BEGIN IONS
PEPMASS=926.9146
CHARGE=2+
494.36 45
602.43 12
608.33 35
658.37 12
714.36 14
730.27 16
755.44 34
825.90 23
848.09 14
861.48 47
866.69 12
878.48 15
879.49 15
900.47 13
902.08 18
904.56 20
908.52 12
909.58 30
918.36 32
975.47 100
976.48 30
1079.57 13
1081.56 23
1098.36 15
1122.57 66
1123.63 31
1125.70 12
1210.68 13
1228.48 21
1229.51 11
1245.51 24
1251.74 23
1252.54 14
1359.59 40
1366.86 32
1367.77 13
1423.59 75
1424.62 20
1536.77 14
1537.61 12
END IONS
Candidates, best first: {"MANLGDEFGYFNPYSK": "confident"}
Mods: none; Formula: C85H117N19O26S; Monoisotopic mass: 1851.8138 Da; Error: +0.5 ppm; Cleavages seen: 11 of 15; Observed mass: 1851.815 Da; Residues whose order the peaks leave open: G9-Y10, P13-K16
Peak labels: 494.36 y4, 602.43 b6, 608.33 y5, 714.36 b7-NH3, 755.44 y6, 825.90 y14^2, 861.48 y15^2, 878.48 b8, 900.47 y7-H2O, 975.47 y8, 976.48 y8 iso1, 1081.56 b10-NH3, 1098.36 b10, 1122.57 y9, 1123.63 y9 iso1, 1228.48 b11-NH3, 1229.51 b11-NH3 iso1, 1245.51 b11, 1251.74 y10, 1252.54 y10 iso1, 1359.59 b12, 1366.86 y11, 1367.77 y11 iso1, 1423.59 y12, 1424.62 y12 iso1, 1536.77 y13, 1537.61 y13 iso1

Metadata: The study covers Bathymodiolus thermophilus and Bathymodiolus azoricus. Recorded for this sample: material: gill tissue. The proteins had been digested by trypsin. Fragments were measured at unit resolution, so match them within 0.5 m/z.